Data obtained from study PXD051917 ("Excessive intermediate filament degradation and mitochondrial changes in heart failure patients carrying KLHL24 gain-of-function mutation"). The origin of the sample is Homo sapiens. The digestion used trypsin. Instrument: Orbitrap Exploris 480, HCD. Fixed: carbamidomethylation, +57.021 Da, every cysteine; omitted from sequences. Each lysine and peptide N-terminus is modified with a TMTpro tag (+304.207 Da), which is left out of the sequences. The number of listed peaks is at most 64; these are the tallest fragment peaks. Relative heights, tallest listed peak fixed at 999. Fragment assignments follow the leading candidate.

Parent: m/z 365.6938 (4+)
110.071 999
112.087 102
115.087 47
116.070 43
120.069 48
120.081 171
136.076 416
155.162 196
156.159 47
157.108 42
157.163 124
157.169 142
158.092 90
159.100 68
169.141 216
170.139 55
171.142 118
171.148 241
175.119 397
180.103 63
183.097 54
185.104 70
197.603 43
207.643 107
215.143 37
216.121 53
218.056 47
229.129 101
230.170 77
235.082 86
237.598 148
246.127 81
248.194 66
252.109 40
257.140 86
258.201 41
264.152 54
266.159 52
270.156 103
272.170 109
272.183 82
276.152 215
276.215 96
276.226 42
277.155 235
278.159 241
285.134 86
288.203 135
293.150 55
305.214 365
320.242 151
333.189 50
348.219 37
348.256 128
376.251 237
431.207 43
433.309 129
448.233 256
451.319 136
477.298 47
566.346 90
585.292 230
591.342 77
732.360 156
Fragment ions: 175.12 is y1, 288.20 is y2, 448.23 is y3, 585.29 is y4, 293.15 is y4²⁺, 732.36 is y5, 376.25 is b1, 477.30 is b2, 591.34 is b3, 157.11 is y1-H2O, 158.09 is y1-NH3, 431.21 is y3-NH3, 348.26 is a1, 110.07 is imm. H, 112.09 is imm. R-NH3, 120.08 is imm. F, 305.21 is cleaved tag
Putative IDs: {"ATNHFHCIR": "99%"}
Formula: C57[13C]7H99N19[15N]2O16S; Calculated monoisotopic mass: 1458.7475 Da; Mass error: -1.0 ppm; Share of listed intensity explained: 42%; Cleavages seen: 8 of 8; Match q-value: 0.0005; Measured neutral mass: 1458.746 Da; Stretches of unproven order: none